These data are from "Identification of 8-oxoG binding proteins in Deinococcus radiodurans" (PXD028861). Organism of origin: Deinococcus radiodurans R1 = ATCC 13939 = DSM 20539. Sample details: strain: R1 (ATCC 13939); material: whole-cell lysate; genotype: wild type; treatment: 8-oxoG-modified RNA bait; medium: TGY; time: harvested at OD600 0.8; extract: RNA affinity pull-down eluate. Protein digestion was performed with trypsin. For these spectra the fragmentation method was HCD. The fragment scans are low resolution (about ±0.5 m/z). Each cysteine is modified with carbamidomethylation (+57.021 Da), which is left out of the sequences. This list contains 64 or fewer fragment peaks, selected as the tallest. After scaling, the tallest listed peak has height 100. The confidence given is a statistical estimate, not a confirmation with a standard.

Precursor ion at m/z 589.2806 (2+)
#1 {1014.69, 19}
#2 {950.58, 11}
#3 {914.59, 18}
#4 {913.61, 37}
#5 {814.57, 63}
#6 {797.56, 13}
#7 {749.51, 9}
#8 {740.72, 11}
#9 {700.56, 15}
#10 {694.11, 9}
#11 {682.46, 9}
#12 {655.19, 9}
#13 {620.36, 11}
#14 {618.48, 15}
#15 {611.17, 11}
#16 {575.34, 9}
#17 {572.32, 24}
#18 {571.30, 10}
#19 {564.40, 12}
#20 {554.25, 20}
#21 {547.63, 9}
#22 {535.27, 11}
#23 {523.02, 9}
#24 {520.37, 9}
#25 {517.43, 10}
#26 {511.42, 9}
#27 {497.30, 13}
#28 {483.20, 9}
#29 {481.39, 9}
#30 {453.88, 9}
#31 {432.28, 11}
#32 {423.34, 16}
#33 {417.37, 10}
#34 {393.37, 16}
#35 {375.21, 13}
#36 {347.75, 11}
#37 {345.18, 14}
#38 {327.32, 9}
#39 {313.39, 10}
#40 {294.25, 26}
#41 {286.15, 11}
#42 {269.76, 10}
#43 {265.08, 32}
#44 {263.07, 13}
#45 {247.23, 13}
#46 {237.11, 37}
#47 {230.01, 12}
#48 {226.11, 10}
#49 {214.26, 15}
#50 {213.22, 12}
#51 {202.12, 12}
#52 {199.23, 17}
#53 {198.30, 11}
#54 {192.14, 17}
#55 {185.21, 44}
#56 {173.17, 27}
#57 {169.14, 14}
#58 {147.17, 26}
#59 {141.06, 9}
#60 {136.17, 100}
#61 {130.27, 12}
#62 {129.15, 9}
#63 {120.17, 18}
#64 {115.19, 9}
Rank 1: YTVNYNEFK 99%
Modifications: none | Molecular formula: C55H76N12O17 | Explained intensity: 33% | Cleavages seen: 7 of 8 | From protein: ATP-dependent zinc metalloprotease FtsH (ftsH, Q9RYM2) | Location: 60-68 | Taxon: Deinococcus radiodurans
Matched peaks:
immonium F 120.17
y1-H2O 129.15
y1 147.17
a2 237.11
b2-H2O 247.23
b2 265.08
y2 294.25
y3 423.34
y4-NH3 520.37
y5-H2O 682.46
y5 700.56
y6 814.57
y7 913.61
y7 13C 914.59
y8 1014.69